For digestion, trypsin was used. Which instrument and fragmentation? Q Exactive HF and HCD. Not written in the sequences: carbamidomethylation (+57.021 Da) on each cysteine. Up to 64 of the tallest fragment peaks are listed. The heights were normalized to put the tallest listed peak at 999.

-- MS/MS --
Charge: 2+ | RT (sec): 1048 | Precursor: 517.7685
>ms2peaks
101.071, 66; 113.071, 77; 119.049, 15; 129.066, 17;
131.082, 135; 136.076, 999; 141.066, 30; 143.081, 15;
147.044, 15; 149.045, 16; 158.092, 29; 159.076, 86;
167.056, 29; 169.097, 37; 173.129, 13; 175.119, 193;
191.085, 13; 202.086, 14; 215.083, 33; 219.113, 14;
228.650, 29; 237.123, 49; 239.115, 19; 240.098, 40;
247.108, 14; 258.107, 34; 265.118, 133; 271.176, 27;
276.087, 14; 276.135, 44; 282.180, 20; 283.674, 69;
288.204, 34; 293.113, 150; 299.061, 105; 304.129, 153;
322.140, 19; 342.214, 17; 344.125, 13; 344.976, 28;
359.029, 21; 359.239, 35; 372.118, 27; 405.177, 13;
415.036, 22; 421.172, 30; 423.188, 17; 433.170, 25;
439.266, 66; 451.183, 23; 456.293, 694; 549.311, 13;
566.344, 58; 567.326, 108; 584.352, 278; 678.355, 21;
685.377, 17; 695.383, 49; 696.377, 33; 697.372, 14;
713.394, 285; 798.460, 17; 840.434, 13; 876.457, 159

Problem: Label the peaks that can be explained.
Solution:
| m/z | ion |
|---|---|
| 101.071 | Q immonium |
| 131.082 | a2 |
| 136.076 | Y immonium |
| 141.066 | b2-H2O |
| 158.092 | y1-NH3 |
| 159.076 | b2 |
| 169.097 | internal PA |
| 175.119 | y1 |
| 228.650 | y4++ |
| 237.123 | internal TY-CO |
| 240.098 | internal EQ-H2O |
| 247.108 | internal TY-H2O |
| 258.107 | internal EQ |
| 265.118 | internal TY |
| 271.176 | y2-NH3 |
| 282.180 | internal PAL |
| 288.204 | y2 |
| 293.113 | internal YE |
| 304.129 | b3-H2O |
| 322.140 | b3 |
| 342.214 | y3-NH3 |
| 359.239 | y3 |
| 421.172 | internal YEQ |
| 423.188 | a4 |
| 433.170 | b4-H2O |
| 439.266 | y4-NH3 |
| 451.183 | b4 |
| 456.293 | y4 |
| 567.326 | y5-NH3 |
| 584.352 | y5 |
| 695.383 | y6-H2O |
| 713.394 | y6 |
| 876.457 | y7 |

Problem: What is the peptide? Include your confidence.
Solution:
1. GTYEQPALR (prob. 99%)

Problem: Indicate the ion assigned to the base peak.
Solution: m/z 136.076 is Y immonium: the immonium ion of tyrosine.